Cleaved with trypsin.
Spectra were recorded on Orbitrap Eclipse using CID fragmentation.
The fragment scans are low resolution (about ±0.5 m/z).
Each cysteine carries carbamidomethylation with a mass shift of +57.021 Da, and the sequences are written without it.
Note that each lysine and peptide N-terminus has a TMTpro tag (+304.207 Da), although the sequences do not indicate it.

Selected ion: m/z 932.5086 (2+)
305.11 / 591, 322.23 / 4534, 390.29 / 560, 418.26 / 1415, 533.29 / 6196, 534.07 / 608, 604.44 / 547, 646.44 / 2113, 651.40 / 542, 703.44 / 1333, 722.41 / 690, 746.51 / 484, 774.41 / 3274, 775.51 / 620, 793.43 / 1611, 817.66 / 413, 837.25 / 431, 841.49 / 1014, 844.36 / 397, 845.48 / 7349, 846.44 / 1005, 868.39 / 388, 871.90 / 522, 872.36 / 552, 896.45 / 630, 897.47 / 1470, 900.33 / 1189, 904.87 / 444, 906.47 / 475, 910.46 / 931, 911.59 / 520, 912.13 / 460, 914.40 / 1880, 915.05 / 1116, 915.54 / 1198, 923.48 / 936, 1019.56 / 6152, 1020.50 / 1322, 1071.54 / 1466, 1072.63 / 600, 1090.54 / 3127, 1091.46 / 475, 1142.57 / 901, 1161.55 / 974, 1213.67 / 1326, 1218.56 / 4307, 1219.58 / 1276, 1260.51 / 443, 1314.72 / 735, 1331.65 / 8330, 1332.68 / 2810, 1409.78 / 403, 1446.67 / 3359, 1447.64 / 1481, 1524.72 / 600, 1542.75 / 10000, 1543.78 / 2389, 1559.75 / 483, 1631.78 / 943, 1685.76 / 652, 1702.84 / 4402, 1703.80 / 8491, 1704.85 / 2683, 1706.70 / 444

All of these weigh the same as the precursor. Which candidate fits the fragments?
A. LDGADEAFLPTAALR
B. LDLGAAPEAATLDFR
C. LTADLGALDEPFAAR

(B)
Matching b and y ions: 4 for A, 21 for B and 2 for C.

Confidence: 0.99
Peak identities: 322.23: y2; 651.40: y5; 722.41: y6; 793.43: y7; 1019.56: y9; 1090.54: y10; 1161.55: y11; 1218.56: y12; 1331.65: y13; 1446.67: y14; 418.26: b1; 533.29: b2; 646.44: b3; 703.44: b4; 774.41: b5; 845.48: b6; 1071.54: b8; 1142.57: b9; 1213.67: b10; 1314.72: b11; 1542.75: b13; 305.11: y2-NH3; 1409.78: b12-H2O; 1524.72: b13-H2O; 390.29: a1; 746.51: a5; 923.48: p-H2O++; 846.44: b6 M+1; 1020.50: y9 M+1; 1091.46: y10 M+1; 1219.58: y12 M+1; 1332.68: y13 M+1; 1447.64: y14 M+1; 1543.78: b13 M+1